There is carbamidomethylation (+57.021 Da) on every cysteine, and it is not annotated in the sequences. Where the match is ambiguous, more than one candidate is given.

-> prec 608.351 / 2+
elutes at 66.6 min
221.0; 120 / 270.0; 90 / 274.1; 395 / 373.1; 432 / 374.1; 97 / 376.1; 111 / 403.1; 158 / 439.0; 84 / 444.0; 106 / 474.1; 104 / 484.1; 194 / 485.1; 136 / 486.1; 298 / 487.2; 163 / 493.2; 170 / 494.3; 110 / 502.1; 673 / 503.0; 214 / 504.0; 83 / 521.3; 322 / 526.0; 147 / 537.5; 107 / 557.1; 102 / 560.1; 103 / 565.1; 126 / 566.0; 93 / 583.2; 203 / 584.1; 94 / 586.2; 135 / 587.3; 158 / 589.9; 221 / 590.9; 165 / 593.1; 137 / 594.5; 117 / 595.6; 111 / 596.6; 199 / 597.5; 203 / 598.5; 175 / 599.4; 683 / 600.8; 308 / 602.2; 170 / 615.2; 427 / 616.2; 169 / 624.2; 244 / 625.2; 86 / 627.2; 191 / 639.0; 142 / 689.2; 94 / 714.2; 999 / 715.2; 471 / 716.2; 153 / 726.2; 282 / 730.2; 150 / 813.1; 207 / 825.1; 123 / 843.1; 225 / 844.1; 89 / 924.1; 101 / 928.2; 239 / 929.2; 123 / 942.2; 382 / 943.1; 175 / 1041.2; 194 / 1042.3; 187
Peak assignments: b3-H2O = 270.0, y2 = 274.1, y3 = 373.1, y3 iso1 = 374.1, b4 = 403.1, b5-H2O = 484.1, y4 = 486.1, b5 = 502.1, b5 iso1 = 503.0, y9++ = 521.3, precursor-H2O++ = 599.4, y5 = 615.2, y5 iso1 = 616.2, y6 = 714.2, y6 iso1 = 715.2, b7 = 730.2, y7 = 813.1, b8-H2O = 825.1, b8 = 843.1, b8 iso1 = 844.1, y8 = 928.2, y8 iso1 = 929.2, b9 = 942.2, b9 iso1 = 943.1, b10 or y9 = 1041.2
Matches: {"SSLDVVELVVR": "99%"}
Mods: none
Calculated monoisotopic mass: 1214.6871 Da
Share of listed intensity explained: 57%
Bond coverage: 8 of 10
Precursor neutral mass: 1214.687 Da
Residues whose order the peaks leave open: V10-R11

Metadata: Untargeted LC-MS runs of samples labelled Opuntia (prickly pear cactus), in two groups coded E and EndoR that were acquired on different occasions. The protease here was trypsin. Fragmentation type: CID. The fragment scans are low resolution (about ±0.5 m/z).